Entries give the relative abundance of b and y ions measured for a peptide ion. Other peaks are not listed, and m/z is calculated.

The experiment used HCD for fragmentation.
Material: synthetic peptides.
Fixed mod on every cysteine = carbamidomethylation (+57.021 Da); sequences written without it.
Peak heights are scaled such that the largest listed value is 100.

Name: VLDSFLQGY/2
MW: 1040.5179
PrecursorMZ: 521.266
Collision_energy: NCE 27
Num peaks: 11
182.0812 92 y1
213.1598 16 b2
239.1026 100 y2
328.1867 8 b3
367.1612 21 y3
415.2187 5 b4
480.2453 7 y4
562.2871 29 b5
675.3712 19 b6
803.4298 16 b7
860.4512 12 b8

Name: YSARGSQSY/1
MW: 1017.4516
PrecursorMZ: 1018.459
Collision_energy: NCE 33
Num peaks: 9
182.0812 2 y1
251.1026 4 b2
478.2408 25 b4
622.2944 7 b6
697.3264 4 y6
750.3529 8 b7
768.3635 7 y7
837.3849 14 b8
855.3955 100 y8

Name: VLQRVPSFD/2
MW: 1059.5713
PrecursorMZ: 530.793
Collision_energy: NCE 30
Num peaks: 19
134.0448 32 y1
213.1598 33 b2
281.1132 43 y2
298.6976 2 b5 2+
341.2183 5 b3
347.2239 7 b6 2+
368.1452 3 y3
390.7400 6 b7 2+
464.2742 4 b8 2+
465.1980 41 y4
481.2587 10 y8 2+
497.3195 31 b4
564.2664 5 y5
596.3879 56 b5
720.3675 22 y6
780.4727 63 b7
848.4261 100 y7
927.5411 14 b8
961.5101 23 y8

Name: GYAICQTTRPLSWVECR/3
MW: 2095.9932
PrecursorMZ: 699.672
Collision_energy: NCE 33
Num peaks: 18
175.1190 6 y1
221.0921 31 b2
292.1292 31 b3
335.1496 13 y2
405.2133 2 b4
464.1922 4 y3
563.2606 4 y4
601.8086 5 y9 2+
652.3324 8 y10 2+
702.8563 18 y11 2+
766.8856 27 y12 2+
767.8772 5 b13 2+
836.3719 6 y6
846.9009 100 y13 2+
903.4429 35 y14 2+
938.9615 44 y15 2+
949.4560 2 y7
1046.5088 13 y8

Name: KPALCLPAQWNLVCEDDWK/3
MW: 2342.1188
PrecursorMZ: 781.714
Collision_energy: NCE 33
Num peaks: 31
147.1128 18 y1
226.1550 8 b2
285.6570 2 b5 2+
297.1921 7 b3
333.1921 75 y2
342.1991 4 b6 2+
390.7255 12 b7 2+
410.2762 13 b4
426.2440 7 b8 2+
426.6633 5 y6 2+
448.2191 21 y3
476.1975 4 y7 2+
490.2733 5 b9 2+
563.2460 24 y4
570.3068 23 b5
583.3130 7 b10 2+
640.3344 15 b11 2+
683.3909 89 b6
692.2886 24 y5
696.8765 13 b12 2+
780.4437 4 b7
851.4808 38 b8
852.3193 100 y6
951.3876 75 y7
979.5394 69 b9
1064.4717 27 y8
1165.6187 7 b10
1178.5146 23 y9
1279.6616 7 b11
1364.5940 8 y10
1392.7456 1 b12

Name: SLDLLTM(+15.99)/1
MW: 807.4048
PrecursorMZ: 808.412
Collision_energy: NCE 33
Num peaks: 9
166.0532 20 y1
201.1234 19 b2
267.1009 54 y2
316.1503 100 b3
380.1850 10 y3
429.2344 34 b4
493.2690 2 y4
542.3184 6 b5
643.3661 4 b6

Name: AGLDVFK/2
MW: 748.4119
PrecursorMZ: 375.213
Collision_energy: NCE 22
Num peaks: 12
129.0659 31 b2
147.1128 11 y1
242.1499 7 b3
294.1812 20 y2
311.1840 25 y5 2+
339.6947 3 y6 2+
357.1768 6 b4
393.2496 17 y3
456.2453 3 b5
508.2766 63 y4
621.3607 54 y5
678.3821 100 y6

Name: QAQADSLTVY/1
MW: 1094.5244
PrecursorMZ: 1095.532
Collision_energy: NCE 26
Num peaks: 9
200.1030 6 b2
328.1616 20 b3
399.1987 17 b4
514.2256 27 b5
601.2576 30 b6
714.3417 42 b7
768.3774 14 y7
815.3893 42 b8
896.4360 100 y8